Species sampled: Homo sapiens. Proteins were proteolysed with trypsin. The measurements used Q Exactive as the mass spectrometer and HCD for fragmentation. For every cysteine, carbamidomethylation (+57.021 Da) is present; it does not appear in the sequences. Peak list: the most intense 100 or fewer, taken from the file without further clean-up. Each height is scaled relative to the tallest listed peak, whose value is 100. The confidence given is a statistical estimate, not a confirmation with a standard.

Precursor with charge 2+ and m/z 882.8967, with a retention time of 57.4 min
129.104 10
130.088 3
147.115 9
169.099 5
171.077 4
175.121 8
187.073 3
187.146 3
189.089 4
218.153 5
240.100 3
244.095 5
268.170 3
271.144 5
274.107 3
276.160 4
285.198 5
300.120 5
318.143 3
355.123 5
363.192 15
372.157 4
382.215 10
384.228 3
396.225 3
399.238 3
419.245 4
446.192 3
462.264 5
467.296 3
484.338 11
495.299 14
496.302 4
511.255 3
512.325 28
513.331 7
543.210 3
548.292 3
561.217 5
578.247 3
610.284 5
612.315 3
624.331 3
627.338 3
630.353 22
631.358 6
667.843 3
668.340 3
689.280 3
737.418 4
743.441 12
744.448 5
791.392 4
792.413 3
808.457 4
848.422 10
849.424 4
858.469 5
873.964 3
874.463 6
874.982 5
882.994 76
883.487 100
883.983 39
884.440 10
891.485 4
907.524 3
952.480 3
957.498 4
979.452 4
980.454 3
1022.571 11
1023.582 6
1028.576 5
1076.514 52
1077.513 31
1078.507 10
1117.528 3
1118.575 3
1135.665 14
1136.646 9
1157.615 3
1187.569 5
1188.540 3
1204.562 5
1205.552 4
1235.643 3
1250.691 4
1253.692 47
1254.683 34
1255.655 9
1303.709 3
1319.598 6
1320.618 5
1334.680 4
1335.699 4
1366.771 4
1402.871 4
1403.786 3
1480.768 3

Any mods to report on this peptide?
Nope.

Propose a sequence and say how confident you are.
TSEQDQPMGGWEMIR
Match probability: 99%

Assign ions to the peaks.
y1 = 175.121, y3 = 419.245, y4 = 548.292, y6 = 791.392, y7 = 848.422, y8 = 979.452, y9 = 1076.514, y10 = 1204.562, y11 = 1319.598, b2 = 189.089, b4 = 446.192, b5 = 561.217, b6 = 689.280, b2-H2O = 171.077, b3-H2O = 300.120, b5-H2O = 543.210, internal QDQ = 372.157, y7 iso1 = 849.424, y8 iso1 = 980.454, y9 iso1 = 1077.513, y9 iso2 = 1078.507

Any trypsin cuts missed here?
None were missed.